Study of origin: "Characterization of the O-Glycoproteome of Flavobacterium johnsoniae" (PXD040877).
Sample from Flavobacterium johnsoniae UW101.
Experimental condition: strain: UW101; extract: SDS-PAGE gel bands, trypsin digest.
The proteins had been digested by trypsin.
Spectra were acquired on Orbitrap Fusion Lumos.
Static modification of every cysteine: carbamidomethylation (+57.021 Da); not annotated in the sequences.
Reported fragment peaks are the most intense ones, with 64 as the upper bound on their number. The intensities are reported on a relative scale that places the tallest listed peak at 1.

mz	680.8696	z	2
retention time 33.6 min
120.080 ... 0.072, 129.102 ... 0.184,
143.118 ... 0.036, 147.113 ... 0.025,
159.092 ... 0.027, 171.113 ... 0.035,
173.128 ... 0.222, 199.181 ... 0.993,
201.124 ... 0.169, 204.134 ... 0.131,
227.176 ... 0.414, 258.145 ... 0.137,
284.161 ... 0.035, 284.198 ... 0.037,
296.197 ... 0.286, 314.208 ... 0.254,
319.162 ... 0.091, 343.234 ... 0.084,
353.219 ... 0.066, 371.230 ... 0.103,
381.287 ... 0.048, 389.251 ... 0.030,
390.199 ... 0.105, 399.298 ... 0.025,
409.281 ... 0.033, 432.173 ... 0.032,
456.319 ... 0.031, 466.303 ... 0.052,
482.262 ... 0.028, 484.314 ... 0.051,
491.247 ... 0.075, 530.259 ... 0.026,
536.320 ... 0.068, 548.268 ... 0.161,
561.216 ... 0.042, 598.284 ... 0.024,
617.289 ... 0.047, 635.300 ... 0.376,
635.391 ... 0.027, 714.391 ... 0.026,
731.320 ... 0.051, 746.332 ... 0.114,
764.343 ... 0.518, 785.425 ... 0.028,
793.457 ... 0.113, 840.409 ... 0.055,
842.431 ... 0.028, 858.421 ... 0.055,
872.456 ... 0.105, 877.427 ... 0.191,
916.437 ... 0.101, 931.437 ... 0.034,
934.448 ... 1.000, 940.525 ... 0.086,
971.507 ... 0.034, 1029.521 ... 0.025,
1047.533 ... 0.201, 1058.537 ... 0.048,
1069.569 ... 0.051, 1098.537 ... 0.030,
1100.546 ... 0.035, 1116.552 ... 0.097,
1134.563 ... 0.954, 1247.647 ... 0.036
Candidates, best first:
* LISLGIESGTADGK: 0.99
Modifications: none
Mass error: +0.1 ppm
Share of listed intensity explained: 84%
Bond coverage: 13 of 13
Protein match: Secretion system C-terminal sorting domain-containing protein (Fjoh_1188, A5FKP5)
Location: 513-526
Species: Flavobacterium johnsoniae
Measured neutral mass: 1359.725 Da
Labelled peaks:
129.10	y1-H2O
143.12	int. LG-CO
147.11	y1
171.11	int. LG
173.13	int. IS-CO
199.18	a2
201.12	int. IS
204.13	y2
227.18	b2
258.15	int. SLG
284.20	int. LGI
296.20	b3-H2O
314.21	b3
319.16	y3
371.23	int. ISLG
390.20	y4
409.28	b4-H2O
456.32	a5
466.30	b5-H2O
484.31	b5
491.25	y5
530.26	y6-H2O
548.27	y6
617.29	y7-H2O
635.30	y7
746.33	y8-H2O
764.34	y8
877.43	y9
916.44	y10-H2O
934.45	y10
1029.52	y11-H2O
1047.53	y11
1116.55	y12-H2O
1134.56	y12
1247.65	y13
Likely also present: DLKPESSTLEFGTVFNKK (3+), giving y3 389.25, y4 536.32, y5 635.39, y7 793.46, b8 858.42, y8 940.53, b9 971.51, y9 1069.57, b10 1100.55